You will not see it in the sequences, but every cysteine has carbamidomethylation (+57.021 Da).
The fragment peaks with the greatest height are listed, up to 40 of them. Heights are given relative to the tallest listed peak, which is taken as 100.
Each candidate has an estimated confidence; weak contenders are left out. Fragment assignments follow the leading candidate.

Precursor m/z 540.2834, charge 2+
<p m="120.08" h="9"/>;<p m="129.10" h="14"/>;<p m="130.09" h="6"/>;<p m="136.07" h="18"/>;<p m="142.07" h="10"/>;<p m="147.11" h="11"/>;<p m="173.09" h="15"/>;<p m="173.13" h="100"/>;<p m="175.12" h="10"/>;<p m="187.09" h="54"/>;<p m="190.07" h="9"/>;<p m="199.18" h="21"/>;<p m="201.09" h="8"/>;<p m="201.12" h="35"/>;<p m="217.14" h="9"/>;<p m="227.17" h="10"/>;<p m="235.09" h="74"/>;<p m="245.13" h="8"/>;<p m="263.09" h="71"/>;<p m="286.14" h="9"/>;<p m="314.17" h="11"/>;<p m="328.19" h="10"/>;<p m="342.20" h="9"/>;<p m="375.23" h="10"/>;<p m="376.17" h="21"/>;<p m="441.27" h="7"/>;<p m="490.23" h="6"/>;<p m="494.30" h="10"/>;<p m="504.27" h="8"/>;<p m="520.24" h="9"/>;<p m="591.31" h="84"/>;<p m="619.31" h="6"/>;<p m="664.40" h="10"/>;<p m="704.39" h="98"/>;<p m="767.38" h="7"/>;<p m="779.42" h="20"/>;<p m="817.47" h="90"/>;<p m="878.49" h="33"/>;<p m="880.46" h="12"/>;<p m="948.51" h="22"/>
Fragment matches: {"y1": 175.12, "y3": 375.23, "y4": 504.27, "y5": 591.31, "y6": 704.39, "y7": 817.47, "y8": 948.51, "b2": 263.09, "b3": 376.17, "a2": 235.09, "internal-IS-CO": 173.13, "internal-II-CO": 199.18, "internal-IS": 201.12, "internal-MI-CO": 217.14, "internal-II": 227.17, "internal-MI": 245.13}
Sequences that fit: {"MMIISELSR": 0.99}
Theoretical neutral mass: 1078.5515 Da
Mass error: +0.7 ppm
Matched intensity: 68%
Cleavages seen: 7 of 8
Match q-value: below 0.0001
Source protein: RNA polymerase II-associated protein 3 (rpap-3, Q18405)
Order not shown by the fragments: L7-S8

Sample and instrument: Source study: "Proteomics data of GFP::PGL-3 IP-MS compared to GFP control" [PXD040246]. organism=Caenorhabditis elegans. Sample details: material: embryos; treatment: heat stress (26 °C); extract: GFP-Trap immunoprecipitation. The protein sample was treated with trypsin for digestion. Note that the data were acquired on Orbitrap Exploris 480 with HCD fragmentation.